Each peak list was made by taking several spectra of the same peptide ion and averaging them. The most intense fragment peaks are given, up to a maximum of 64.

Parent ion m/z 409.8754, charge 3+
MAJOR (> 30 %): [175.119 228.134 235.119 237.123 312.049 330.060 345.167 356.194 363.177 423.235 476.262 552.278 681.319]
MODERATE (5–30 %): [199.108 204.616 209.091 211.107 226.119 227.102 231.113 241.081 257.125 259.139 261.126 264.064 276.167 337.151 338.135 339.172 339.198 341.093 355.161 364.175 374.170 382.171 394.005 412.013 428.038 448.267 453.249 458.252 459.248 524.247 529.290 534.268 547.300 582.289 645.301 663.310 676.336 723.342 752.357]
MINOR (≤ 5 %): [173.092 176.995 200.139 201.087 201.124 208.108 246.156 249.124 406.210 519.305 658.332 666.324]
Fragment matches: {"y1": 175.12, "y2": 276.17, "y3": 423.24, "y4": 552.28, "y5": 681.32, "y6": 752.36, "b2": 235.12, "b3": 363.18, "b4": 476.26, "b5": 547.30, "b6": 676.34, "y2-NH3": 259.14, "y3-NH3": 406.21, "y4-H2O": 534.27, "y5-H2O": 663.31, "b3-H2O": 345.17, "b4-H2O": 458.25, "b5-H2O": 529.29, "b6-H2O": 658.33, "a4": 448.27, "a5": 519.31, "int. AE-CO": 173.09, "int. AE": 201.09, "int. PQ": 226.12, "int. FT-H2O": 231.11, "int. FT": 249.12, "int. PQL": 339.20, "b3 iso1": 364.18, "b4-H2O iso1": 459.25}
Best candidate: HPQLAEEFTR [99%]
Formula: C54H82N16O17
Explained intensity: 50%
Protein: Transketolase 2 (tktB, P33570)
Protein positions: 317-326
Residues whose order the peaks leave open: H1-P2

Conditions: In terms of species, the sample is from Escherichia coli. Precursor fragmentation: HCD.